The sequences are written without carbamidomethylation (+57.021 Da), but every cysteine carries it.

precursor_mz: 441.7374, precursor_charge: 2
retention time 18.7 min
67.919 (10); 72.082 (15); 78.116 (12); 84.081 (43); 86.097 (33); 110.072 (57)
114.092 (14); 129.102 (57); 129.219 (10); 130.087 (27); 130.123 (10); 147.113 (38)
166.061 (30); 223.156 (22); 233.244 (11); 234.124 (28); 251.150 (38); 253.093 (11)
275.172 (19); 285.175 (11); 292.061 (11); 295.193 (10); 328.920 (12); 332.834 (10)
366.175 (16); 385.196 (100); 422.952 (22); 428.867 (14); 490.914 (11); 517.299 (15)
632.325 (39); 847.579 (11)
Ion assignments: y1+ 147.113 | y3+ 275.172 | y5+ 517.299 | y6+ 632.325 | y7++ 385.196 | b2+ 251.150 | b3+ 366.175 | y1-H2O+ 129.102 | y1-NH3+ 130.087 | a2+ 223.156 | int HD 253.093 | immonium K-NH3 84.081 | immonium L/I 86.097 | immonium H 110.072
ID: LHDLEGAK
Match confidence: 99%
Modifications: none
Calculated monoisotopic mass: 881.4607 Da
Error: -0.5 ppm
Explained intensity: 67%
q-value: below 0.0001
Protein: S-ribosylhomocysteine lyase (luxS, A0ABM5M0I2)
Protein's organism: Bacillus atrophaeus
Observed mass: 881.460 Da

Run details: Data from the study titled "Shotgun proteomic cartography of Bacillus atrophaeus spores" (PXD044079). In terms of species, the sample is from Bacillus atrophaeus ATCC 9372. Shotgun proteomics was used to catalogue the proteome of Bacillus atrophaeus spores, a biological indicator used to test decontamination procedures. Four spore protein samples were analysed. Proteins were proteolysed with trypsin. MS/MS acquired on Q Exactive HF.